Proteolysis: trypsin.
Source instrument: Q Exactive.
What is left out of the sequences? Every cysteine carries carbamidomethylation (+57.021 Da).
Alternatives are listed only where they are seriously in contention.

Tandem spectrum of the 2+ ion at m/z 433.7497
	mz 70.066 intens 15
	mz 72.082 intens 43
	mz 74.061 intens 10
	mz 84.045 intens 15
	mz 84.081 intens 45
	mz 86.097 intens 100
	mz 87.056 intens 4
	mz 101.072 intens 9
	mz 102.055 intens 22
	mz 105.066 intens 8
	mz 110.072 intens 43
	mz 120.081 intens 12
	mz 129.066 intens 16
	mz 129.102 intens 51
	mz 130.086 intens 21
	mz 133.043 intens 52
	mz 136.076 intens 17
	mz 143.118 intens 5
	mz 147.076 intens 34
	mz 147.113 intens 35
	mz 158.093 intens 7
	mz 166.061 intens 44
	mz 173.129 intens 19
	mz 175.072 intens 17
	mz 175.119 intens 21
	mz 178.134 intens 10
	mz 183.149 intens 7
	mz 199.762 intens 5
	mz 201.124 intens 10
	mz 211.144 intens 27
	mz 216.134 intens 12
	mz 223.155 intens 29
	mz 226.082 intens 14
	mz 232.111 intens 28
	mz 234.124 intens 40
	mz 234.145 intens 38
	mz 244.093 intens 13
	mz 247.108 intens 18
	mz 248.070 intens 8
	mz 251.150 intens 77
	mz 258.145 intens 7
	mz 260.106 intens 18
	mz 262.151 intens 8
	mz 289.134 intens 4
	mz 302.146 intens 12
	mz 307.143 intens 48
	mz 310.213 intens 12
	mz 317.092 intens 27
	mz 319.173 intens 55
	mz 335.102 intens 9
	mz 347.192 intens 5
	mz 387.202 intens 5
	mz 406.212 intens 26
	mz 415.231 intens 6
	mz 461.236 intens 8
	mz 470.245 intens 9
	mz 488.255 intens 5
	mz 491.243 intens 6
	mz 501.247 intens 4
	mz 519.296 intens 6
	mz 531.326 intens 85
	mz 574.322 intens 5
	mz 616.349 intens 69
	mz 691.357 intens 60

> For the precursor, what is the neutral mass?
In daltons, 865.485, from (m/z − 1.00728) × 2.

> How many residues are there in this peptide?
Its length is 7 residues.

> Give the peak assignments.
y1 +K (147.113); y2 +C (307.143); y3 +V (406.212); y4 +L (519.296); y5 +P (616.349); b2 +LH (251.150); y1-H2O (129.102); y1-NH3 (130.086); y2-H2O (289.134); a2 (223.155); internal-PLV (310.213); internal-PLVC (470.245); P immonium (70.066); V immonium (72.082); K-NH3 immonium (84.081); L/I immonium (86.097); H immonium (110.072); C(cam) immonium (133.043)

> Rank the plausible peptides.
LHPLVCK (99%)
Further peaks fit a co-eluting peptide: SSCVLGSR [z=2] - b2 (175.072); y1 (175.119); y2 (262.151); y3 (319.173); b3 (335.102); y5 (531.326); y6 (691.357)